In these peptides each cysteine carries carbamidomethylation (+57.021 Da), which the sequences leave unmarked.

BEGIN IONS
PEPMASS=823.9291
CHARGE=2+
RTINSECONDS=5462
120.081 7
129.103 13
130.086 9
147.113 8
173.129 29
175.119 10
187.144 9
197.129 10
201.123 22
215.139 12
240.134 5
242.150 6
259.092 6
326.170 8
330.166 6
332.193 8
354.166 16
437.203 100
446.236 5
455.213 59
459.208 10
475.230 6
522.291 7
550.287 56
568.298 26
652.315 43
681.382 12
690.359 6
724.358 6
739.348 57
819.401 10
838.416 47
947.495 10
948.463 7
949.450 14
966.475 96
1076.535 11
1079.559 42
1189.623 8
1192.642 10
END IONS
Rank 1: (pyro)-QELTLIQVSPHNER
Certainty: 0.99
Modified residues: cyclisation to pyroglutamate on the N-terminus
Elemental formula: C71H115N21O24
Precursor error: +0.8 ppm
Backbone bonds with an ion: 8 of 13
Observed mass: 1645.844 Da
Stretches of unproven order: Q1-L3, P10-E13
Ion assignments:
y_1 175.119
internal LT-CO 187.144
internal LT-H2O 197.129
internal LT 215.139
internal IQ 242.150
a_3 326.170
b_3 354.166
b_4-H2O 437.203
b_4 455.213
y_8-NH3^2 475.230
b_5-H2O 550.287
b_5 568.298
y_5 652.315
b_6 681.382
y_6 739.348
y_7 838.416
y_8-H2O 948.463
y_8-NH3 949.450
y_8 966.475
y_9 1079.559
y_10 1192.642

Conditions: Organism: Dicentrarchus labrax. Recorded for this sample: material: liver; time: 85 days of feeding. The proteins underwent trypsin digestion. Instrument | Q Exactive.